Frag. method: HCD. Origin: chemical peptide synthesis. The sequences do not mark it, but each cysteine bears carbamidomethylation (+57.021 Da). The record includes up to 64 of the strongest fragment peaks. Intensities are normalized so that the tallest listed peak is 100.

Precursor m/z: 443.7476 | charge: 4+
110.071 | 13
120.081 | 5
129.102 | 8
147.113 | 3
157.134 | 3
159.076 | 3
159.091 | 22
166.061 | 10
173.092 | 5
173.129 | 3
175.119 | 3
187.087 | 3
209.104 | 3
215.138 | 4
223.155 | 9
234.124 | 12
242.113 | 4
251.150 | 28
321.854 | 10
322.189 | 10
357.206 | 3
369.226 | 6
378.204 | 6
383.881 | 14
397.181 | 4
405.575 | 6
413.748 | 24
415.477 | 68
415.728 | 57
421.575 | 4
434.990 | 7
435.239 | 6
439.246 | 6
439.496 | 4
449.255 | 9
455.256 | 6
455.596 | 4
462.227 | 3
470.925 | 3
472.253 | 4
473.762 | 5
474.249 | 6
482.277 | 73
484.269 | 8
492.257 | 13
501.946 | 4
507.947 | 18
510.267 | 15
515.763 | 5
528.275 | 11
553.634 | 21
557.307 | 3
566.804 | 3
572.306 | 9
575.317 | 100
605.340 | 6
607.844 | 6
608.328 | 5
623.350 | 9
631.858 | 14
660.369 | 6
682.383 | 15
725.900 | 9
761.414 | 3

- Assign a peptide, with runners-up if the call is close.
  LHASTIWHLRSTPPR, probability 0.99

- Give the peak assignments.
  175.119 y1, 369.226 y3, 557.307 y5, 357.206 y6^2, 413.748 y7^2, 482.277 y8^2, 321.854 y8^3, 575.317 y9^2, 383.881 y9^3, 631.858 y10^2, 421.575 y10^3, 682.383 y11^2, 455.256 y11^3, 725.900 y12^2, 484.269 y12^3, 761.414 y13^2, 507.947 y13^3, 553.634 y14^3, 415.477 y14^4, 251.150 b2, 322.189 b3, 510.267 b5, 623.350 b6, 473.762 y8-NH3^2, 566.804 y9-NH3^2, 492.257 b5-H2O, 605.340 b6-H2O, 223.155 a2, 439.246 parent-H2O^4, 439.496 parent-NH3^4, 159.076 int. AS, 209.104 int. HA, 215.138 int. TI, 397.181 int. HAST, 110.071 imm H, 159.091 imm W, 415.728 y14^4 13C